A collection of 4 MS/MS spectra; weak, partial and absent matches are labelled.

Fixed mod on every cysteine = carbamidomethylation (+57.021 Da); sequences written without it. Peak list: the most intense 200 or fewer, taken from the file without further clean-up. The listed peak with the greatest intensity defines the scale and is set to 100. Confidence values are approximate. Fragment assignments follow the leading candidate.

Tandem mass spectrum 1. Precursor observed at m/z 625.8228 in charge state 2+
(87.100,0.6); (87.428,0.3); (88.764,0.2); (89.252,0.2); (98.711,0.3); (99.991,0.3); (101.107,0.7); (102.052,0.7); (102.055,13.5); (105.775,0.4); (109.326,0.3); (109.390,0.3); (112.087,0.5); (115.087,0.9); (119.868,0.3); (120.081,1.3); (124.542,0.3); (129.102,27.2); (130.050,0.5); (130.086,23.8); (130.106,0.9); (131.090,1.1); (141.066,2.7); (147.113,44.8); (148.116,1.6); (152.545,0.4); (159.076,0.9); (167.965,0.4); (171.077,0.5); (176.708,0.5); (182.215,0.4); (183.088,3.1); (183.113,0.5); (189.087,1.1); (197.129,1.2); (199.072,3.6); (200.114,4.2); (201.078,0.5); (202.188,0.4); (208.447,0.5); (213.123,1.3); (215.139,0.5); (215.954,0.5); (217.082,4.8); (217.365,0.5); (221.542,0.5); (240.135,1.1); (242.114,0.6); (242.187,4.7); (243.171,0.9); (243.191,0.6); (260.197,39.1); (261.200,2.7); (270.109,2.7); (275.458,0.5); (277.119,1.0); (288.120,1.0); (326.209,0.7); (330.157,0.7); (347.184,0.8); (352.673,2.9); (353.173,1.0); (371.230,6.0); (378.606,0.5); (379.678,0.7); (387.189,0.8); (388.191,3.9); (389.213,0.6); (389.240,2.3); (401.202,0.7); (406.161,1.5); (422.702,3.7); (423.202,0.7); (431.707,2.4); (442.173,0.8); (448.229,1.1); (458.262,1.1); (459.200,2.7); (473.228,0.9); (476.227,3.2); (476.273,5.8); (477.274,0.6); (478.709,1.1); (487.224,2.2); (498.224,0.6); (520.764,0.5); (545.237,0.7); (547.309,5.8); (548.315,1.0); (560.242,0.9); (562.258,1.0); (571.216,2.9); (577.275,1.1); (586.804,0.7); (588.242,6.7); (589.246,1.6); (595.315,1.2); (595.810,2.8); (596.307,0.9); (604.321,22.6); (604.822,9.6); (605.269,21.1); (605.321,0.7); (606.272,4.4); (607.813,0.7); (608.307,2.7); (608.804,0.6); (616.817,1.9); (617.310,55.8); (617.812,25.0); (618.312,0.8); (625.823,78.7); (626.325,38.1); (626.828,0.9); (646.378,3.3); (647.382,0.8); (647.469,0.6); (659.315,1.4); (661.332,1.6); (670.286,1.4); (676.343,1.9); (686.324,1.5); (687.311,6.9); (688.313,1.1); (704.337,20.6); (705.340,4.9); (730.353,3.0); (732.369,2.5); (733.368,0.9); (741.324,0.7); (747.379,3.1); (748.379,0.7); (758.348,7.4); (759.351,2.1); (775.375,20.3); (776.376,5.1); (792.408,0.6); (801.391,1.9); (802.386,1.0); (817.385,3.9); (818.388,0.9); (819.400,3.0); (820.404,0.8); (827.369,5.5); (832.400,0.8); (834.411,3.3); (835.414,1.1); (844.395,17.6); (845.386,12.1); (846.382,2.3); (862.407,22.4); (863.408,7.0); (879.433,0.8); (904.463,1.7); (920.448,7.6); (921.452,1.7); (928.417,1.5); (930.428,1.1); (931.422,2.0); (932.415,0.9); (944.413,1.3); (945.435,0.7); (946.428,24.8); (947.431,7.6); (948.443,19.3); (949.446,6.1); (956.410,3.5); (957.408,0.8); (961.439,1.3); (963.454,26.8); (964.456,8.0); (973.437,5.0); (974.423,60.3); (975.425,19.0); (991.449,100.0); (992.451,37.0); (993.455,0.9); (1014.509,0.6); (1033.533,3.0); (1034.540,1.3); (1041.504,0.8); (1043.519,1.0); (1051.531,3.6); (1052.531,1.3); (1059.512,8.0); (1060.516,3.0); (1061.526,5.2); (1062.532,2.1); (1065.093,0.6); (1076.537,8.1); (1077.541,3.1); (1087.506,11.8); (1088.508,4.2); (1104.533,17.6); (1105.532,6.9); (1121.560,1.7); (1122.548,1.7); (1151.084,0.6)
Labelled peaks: none
Best match: no confident match

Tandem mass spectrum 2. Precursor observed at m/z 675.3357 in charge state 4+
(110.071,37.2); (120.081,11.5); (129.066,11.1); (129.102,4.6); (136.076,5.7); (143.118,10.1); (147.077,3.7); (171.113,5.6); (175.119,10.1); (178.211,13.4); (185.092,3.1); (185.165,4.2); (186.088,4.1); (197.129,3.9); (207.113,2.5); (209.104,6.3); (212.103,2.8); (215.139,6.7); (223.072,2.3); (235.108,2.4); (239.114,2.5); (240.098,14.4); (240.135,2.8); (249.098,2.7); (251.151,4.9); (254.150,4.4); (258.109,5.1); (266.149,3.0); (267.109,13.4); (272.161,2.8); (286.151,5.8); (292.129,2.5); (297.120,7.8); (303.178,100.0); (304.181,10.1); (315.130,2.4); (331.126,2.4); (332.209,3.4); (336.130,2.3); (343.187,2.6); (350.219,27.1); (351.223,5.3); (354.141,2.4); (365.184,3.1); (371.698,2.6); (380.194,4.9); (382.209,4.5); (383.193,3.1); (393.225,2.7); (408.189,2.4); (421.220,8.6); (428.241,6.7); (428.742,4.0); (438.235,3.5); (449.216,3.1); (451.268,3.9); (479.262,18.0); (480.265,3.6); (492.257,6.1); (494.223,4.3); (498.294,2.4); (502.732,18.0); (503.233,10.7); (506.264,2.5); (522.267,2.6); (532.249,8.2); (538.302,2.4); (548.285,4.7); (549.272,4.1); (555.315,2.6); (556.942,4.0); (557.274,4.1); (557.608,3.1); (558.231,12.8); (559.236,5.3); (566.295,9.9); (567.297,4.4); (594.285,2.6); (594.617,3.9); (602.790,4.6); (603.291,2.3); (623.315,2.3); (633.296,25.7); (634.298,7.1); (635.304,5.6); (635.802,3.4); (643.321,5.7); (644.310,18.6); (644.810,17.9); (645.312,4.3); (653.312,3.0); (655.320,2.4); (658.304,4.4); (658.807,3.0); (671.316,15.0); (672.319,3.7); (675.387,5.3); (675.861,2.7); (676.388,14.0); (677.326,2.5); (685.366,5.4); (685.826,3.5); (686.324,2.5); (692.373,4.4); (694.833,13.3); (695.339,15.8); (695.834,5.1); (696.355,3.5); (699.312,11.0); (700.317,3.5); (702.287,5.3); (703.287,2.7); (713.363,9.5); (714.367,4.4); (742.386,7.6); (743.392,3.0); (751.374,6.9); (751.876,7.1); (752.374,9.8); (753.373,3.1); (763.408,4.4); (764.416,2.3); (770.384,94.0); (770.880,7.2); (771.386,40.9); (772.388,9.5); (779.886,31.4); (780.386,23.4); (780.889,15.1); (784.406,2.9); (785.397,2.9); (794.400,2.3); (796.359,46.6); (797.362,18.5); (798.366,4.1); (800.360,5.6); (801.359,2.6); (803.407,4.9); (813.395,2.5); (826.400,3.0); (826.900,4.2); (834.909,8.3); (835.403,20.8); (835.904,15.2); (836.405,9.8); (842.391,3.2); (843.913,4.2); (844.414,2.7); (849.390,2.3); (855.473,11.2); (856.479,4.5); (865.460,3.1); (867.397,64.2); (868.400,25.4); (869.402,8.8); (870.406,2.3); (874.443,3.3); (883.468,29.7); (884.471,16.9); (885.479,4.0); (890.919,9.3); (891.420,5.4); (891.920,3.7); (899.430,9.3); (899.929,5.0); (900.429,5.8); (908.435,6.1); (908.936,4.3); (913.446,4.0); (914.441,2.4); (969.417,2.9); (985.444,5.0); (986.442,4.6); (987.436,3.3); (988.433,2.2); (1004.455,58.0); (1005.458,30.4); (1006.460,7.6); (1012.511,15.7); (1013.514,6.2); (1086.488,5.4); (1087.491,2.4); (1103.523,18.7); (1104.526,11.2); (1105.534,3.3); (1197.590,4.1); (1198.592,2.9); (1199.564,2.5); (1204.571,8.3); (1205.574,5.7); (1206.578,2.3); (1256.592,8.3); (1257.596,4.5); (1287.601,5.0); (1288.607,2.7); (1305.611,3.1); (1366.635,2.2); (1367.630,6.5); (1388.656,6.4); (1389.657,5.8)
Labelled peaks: none
Best match: no confident match

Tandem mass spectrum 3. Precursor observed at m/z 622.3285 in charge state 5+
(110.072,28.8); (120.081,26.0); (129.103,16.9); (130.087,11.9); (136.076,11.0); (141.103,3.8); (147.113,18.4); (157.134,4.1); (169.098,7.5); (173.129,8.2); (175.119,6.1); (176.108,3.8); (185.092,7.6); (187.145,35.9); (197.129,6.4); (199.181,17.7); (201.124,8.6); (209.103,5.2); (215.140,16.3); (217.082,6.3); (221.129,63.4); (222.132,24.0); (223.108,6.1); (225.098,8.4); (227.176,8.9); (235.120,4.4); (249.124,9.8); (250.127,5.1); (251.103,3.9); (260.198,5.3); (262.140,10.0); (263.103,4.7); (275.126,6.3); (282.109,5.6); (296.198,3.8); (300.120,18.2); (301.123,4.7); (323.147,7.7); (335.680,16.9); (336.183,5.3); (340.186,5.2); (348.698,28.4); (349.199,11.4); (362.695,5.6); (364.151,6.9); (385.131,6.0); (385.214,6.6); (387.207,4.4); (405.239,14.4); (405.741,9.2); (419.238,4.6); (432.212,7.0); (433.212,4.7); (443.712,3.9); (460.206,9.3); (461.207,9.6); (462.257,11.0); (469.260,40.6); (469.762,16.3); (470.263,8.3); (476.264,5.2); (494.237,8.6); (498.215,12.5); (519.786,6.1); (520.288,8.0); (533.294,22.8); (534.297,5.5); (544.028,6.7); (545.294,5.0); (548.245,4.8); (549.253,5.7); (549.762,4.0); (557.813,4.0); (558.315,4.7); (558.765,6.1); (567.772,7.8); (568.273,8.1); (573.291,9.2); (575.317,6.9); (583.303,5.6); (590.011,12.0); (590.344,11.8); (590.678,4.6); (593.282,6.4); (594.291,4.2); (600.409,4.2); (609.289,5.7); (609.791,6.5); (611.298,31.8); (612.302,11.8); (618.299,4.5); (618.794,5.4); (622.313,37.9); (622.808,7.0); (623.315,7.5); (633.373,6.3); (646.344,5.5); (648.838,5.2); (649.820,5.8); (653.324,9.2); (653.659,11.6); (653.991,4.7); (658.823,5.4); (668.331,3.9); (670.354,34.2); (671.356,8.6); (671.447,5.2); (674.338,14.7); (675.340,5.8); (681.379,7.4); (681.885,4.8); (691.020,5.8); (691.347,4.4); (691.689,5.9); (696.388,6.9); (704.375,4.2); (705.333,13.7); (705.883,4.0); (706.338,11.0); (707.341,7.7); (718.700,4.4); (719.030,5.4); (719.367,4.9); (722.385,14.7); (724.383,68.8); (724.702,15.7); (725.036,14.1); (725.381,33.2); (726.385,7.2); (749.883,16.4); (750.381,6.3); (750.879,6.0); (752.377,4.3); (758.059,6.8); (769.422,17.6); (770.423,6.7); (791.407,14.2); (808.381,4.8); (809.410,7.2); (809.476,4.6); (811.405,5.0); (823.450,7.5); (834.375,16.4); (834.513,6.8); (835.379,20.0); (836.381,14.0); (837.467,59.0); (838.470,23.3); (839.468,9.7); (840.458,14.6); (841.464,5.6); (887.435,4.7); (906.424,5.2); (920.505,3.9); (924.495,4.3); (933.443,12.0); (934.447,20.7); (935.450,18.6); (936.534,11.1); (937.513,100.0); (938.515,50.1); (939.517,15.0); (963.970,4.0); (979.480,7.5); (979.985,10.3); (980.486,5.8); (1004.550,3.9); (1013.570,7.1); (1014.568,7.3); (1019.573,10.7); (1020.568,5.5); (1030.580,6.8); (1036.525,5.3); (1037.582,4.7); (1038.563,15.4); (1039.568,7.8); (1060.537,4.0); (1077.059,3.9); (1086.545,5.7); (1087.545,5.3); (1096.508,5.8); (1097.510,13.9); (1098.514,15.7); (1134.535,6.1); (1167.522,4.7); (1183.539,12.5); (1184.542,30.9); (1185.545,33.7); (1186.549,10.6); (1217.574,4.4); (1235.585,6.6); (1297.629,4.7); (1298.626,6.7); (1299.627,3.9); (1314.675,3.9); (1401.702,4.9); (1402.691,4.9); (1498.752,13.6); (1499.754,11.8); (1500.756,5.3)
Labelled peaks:
H immonium	110.072
F immonium	120.081
y1-18	129.103
y1-17	130.087
internal PA-28	141.103
y1	147.113
internal PA	169.098
internal LS-28	173.129
a2	199.181
internal LS	201.124
internal AH	209.103
internal FT-28	221.129
internal FT-28 M+1	222.132
internal SH	225.098
b2	227.176
internal FT	249.124
y2	262.140
b3-18	296.198
y6^2	335.680
y6^2 M+1	336.183
b6^2	362.695
internal SHC	385.131
y7^2	385.214
internal CLL	387.207
b7^2	419.238
y4	462.257
y9^2	469.260
y9^2 M+1	469.762
y9^2 M+2	470.263
internal PAVHA	476.264
internal LSHC	498.215
y10^2	519.786
y10^2 M+1	520.288
y5	533.294
y5 M+1	534.297
a5	583.303
b5	611.298
b5 M+1	612.302
y12-18^2	648.838
y6-17	653.324
y6	670.354
y6 M+1	671.356
a6	696.388
b6	724.383
b6 M+1	725.381
b6 M+2	726.385
y7	769.422
y7 M+1	770.423
a7	809.476
b7	837.467
b7 M+1	838.470
b7 M+2	839.468
y8	840.458
y8 M+1	841.464
b8	936.534
y9	937.513
y9 M+1	938.515
y9 M+2	939.517
b9-98	1019.573
b9-98 M+1	1020.568
y10	1038.563
y10 M+1	1039.568
y12	1314.675
Best match: LLSHCLLVT[+79.9663]LAAHLPAEFTPAVHASLDK via the M+3 peak [confident]
Cleavages seen: 15 of 27 | Stretches of unproven order: S3-C5, T9-A16, E17-F18, S25-L26

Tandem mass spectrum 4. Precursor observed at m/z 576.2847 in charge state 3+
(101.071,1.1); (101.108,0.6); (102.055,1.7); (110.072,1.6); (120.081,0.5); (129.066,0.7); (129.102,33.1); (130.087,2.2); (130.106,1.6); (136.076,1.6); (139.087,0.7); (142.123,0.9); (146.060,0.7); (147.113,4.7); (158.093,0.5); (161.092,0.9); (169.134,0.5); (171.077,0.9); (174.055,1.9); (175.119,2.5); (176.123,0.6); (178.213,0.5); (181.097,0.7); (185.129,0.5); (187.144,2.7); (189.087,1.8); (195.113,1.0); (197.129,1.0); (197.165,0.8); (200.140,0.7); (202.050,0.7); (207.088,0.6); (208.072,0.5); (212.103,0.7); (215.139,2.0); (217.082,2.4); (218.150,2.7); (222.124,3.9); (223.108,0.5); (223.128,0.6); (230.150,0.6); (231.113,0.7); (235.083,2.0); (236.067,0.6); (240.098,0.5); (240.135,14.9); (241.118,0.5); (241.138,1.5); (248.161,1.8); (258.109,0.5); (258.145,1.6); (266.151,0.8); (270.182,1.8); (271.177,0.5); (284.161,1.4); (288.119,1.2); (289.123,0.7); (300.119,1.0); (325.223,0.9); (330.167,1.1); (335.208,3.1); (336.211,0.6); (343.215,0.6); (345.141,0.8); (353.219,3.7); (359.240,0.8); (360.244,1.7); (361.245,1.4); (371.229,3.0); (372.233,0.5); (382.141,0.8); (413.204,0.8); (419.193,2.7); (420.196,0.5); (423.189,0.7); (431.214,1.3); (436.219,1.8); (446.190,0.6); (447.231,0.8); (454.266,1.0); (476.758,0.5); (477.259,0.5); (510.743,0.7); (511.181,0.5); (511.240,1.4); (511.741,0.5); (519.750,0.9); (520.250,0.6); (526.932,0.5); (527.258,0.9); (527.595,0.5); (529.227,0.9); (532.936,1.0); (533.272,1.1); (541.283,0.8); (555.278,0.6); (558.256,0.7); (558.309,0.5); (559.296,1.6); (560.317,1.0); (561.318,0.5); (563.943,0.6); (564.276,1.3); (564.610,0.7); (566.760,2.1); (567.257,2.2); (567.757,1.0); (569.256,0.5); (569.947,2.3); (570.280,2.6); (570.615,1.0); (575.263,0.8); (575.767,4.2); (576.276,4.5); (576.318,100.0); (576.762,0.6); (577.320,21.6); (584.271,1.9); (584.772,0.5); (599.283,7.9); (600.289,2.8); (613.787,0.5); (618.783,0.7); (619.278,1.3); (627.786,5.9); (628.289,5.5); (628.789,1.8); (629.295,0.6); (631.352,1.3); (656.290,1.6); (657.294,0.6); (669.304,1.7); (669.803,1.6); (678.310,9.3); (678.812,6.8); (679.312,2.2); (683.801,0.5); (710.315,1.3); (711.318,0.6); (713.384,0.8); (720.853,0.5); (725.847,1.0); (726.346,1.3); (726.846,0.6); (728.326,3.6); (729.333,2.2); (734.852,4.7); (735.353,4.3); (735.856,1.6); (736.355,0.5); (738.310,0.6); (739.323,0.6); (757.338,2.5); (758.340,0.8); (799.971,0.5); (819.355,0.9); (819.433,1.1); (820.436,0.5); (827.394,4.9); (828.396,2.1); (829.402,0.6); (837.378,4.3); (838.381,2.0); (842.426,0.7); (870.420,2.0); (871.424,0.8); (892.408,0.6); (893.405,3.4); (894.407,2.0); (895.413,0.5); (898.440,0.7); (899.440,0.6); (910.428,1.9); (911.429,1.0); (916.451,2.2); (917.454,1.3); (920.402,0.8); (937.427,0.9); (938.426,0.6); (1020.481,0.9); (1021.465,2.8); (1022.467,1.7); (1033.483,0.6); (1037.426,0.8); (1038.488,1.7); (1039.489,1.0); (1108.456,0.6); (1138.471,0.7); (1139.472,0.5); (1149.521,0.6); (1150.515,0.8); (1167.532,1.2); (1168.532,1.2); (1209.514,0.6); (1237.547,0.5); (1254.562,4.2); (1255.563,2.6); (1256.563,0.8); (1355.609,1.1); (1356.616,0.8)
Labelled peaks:
K immonium	101.108
E immonium	102.055
F immonium	120.081
y1-18	129.102
y1-17	130.087
y1-18 M+1	130.106
y1	147.113
y2-18	200.140
y2	218.150
a3	230.150
y4-17^2	240.098
b3-18	240.135
b3-18 M+1	241.138
b3	258.145
y6-98^2	330.167
b4-18	353.219
b4	371.229
b4 M+1	372.233
y3-17	382.141
b9-17^2	476.758
b9-17^2 M+1	477.259
y9-18^2	555.278
y9^2	564.276
precursor-18^3	569.947
precursor-18^3 M+1	570.280
precursor-18^3 M+2	570.615
y11-18^2	669.304
y11-18^2 M+1	669.803
y11^2	678.310
y11^2 M+1	678.812
y11^2 M+2	679.312
y12-18^2	725.847
y12-17^2	726.346
y12-17^2 M+1	726.846
y12^2	734.852
y12^2 M+1	735.353
y12^2 M+2	735.856
y12^2 M+3	736.355
y6-18	739.323
y6	757.338
y6 M+1	758.340
y11	1355.609
y11 M+1	1356.616
Best match: SIGLNNIEKFNPT[+79.9663]AK via the M+1 peak [tentative] or SIGLNN[+0.9840]IEKFNPT[+79.9663]AK [doubtful] or SIGLN[+0.9840]NIEKFNPT[+79.9663]AK [doubtful]

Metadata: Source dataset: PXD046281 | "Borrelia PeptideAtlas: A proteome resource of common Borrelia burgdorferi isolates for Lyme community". Sampled organism(s): Borreliella burgdorferi. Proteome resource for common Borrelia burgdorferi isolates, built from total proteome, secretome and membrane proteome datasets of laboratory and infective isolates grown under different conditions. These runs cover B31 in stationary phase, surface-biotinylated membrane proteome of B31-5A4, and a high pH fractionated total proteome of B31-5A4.